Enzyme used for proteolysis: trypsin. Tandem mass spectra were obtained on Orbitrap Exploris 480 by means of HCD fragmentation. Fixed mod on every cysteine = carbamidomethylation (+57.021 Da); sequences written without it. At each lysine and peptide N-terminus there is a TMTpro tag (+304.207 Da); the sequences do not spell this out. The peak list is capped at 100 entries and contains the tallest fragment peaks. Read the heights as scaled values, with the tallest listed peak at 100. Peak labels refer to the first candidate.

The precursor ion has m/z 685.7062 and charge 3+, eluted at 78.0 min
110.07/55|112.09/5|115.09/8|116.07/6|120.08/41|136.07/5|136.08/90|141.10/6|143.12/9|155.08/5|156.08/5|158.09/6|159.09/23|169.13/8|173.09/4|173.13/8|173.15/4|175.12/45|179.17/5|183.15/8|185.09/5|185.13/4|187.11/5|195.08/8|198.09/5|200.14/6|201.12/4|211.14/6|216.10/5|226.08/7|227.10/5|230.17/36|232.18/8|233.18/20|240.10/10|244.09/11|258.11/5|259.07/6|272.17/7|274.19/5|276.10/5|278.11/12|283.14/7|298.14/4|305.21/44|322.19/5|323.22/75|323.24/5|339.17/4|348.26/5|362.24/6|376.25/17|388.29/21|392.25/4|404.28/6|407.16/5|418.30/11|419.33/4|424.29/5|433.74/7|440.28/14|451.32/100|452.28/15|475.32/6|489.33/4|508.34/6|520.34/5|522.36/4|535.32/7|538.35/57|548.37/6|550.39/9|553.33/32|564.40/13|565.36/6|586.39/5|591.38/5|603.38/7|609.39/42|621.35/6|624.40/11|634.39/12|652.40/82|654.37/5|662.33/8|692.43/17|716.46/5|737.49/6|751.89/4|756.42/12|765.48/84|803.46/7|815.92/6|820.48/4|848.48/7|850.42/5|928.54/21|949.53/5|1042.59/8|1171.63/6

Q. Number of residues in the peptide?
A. Its length is 12 residues.

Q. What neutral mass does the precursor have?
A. 2054.097 Da = 3 × (m/z − 1.00728).

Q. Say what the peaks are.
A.
mz,ion
451.32,y1+ +K
538.35,y2+ +S
609.39,y3+ +A
756.42,y4+ +M[Oxidation]
452.28,b1+ +F
553.33,b2+ +T
652.40,b3+ +V
765.48,b4+ +I
928.54,b5+ +Y
1042.59,b6+ +N
1171.63,b7+ +E
520.34,y2-H2O+
591.38,y3-H2O+
692.43,y4-CH4SO+
820.48,y5-CH4SO+
433.74,y5-H2O++
949.53,y6-CH4SO+
535.32,b2-H2O+
634.39,b3-H2O+
424.29,a1+
624.40,a3+
737.49,a4+
173.13,TV-CO internal
201.12,TV internal
216.10,NE-CO internal
226.08,NE-H2O internal
240.10,EQ-H2O internal
244.09,NE internal
258.11,EQ internal
276.10,QM[Oxidation] internal
278.11,YN internal
407.16,YNE internal
120.08,Imm-F
136.08,Imm-Y
305.21,tag ion

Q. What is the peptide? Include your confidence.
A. FTVIYNEQM[Oxidation]ASK (prob. 0.99)

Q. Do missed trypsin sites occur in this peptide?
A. None were missed.

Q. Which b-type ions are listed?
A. b1, b2, b3, b4, b5, b6 and b7.